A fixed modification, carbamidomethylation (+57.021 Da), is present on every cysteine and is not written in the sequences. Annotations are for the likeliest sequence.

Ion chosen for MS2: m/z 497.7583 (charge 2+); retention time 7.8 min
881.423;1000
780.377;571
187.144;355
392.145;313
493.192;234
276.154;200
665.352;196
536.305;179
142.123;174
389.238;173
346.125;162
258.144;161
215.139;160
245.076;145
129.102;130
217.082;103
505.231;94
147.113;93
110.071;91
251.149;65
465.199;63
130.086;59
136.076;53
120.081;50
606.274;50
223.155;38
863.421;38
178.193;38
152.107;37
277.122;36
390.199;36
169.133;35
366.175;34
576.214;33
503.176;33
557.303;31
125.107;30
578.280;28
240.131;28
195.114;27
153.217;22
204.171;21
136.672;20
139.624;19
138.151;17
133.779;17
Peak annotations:
* 881.423 = y7
* 780.377 = y6
* 187.144 = a2
* 392.145 = internal DEF
* 493.192 = internal TDEF
* 276.154 = y2
* 665.352 = y5
* 536.305 = y4
* 389.238 = y3
* 346.125 = internal TDE
* 258.144 = y2-H2O
* 215.139 = b2
* 245.076 = internal DE
* 129.102 = y1-H2O
* 217.082 = internal TD
* 505.231 = internal DEFI
* 147.113 = y1
* 130.086 = y1-NH3
* 120.081 = imm F
* 606.274 = b5
* 863.421 = y7-H2O
* 390.199 = internal EFI
* 578.280 = a5
Plausible peptides:
  ITDEFIEK, 99%
PTMs: none | Calculated mass: 993.5019 Da | Cleavages seen: 7 of 7 | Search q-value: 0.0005 | Precursor neutral mass: 993.502 Da

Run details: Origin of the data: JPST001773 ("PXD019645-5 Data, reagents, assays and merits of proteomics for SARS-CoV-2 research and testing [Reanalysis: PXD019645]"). The peptides result from digestion with trypsin. Run on Orbitrap Fusion Lumos.